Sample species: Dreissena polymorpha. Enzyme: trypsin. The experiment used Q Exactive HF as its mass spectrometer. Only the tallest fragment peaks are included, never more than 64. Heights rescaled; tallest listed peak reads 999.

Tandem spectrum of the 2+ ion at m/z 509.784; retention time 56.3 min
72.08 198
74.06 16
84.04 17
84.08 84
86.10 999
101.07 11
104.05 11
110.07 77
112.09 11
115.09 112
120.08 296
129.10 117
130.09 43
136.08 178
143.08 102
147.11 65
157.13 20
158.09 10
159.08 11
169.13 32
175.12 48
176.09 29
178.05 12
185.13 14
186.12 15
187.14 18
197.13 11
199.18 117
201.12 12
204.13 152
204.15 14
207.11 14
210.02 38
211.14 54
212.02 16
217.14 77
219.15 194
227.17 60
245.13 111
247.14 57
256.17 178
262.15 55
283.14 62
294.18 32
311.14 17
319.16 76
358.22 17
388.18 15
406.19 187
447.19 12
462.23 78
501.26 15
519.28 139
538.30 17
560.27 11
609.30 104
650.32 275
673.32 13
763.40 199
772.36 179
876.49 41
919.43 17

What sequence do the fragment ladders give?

The precursor m/z of 509.784 at charge 2+ translates to a neutral mass of 1017.553 Da.

y series, C-terminal residue first, counted from water plus a proton (19.018):
y1 147.11: +128.09 = K
y2 204.13: +57.02 = G
y3 319.16: +115.03 = D
y4 406.19: +87.03 = S
y5 519.28: +113.09 = L/I
y6 650.32: +131.04 = M
y7 763.40: +113.08 = L/I
y8 876.49: +113.09 = L/I
What is left from the last y ion to MH+: 142.07 = a mass that would fit A + A

From a start of one proton (1.007), the b ions read from the N-terminal end:
b2 143.08: +142.07 = a mass that would fit A + A
b3 256.17: +113.09 = L/I

These singly charged ions give only part of the sequence: [142.07 Da]LLMLSDGK. L stands for leucine or isoleucine, which have the same mass.

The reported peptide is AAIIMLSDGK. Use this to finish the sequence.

- AA: calculated 142.074, observed 142.07
Whole peptide: calculated 1017.553 Da, measured 1017.553.

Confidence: 0.99
Annotation: 147.11 [y1]; 204.13 [y2]; 319.16 [y3]; 406.19 [y4]; 519.28 [y5]; 650.32 [y6]; 763.40 [y7]; 876.49 [y8]; 143.08 [b2]; 256.17 [b3]; 129.10 [y1-H2O]; 130.09 [y1-NH3]; 186.12 [y2-H2O]; 388.18 [y4-H2O]; 115.09 [a2]; 157.13 [internal AI-CO]; 185.13 [internal AI]; 199.18 [internal II-CO]; 201.12 [internal LS]; 217.14 [internal IM-CO]; 227.17 [internal II]; 245.13 [internal IM]; 358.22 [internal IIM]; 447.19 [internal MLSD]; 84.08 [immonium K-NH3]; 86.10 [immonium L/I]; 104.05 [immonium M]